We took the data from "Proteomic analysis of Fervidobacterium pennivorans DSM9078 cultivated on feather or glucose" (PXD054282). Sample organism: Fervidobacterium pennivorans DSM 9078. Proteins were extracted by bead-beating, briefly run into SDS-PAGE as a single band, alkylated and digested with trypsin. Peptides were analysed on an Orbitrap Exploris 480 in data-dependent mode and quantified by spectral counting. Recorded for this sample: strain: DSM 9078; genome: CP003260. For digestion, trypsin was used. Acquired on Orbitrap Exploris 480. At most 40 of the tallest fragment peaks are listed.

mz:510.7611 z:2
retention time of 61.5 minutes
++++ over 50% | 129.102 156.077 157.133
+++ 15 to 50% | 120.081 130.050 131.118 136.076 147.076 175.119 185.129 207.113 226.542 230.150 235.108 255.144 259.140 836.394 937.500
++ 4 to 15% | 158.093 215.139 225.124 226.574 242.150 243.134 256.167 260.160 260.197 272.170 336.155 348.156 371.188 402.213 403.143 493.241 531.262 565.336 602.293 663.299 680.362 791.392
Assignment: AIAYAEFVH, 99%
Modified residues: none
Share of listed intensity explained: 39%
Bonds covered: 6 of 8
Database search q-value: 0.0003
Protein match: Rubrerythrin (Ferpe_0520, H9UAW5)
Location: 44-52
Observed mass: 1019.508 Da
Termini: one end was not made by the enzyme
Stretches of unproven order: A1-I2, A5-E6
Labelled peaks: a2 = 157.133 | y1 = 156.077 | b2 = 185.129 | Y immonium = 136.076 | F immonium = 120.081 | y2 = 255.144 | y7 = 836.394 | y5 = 602.293 | AEF internal = 348.156 | b3 = 256.167 | y3 = 402.213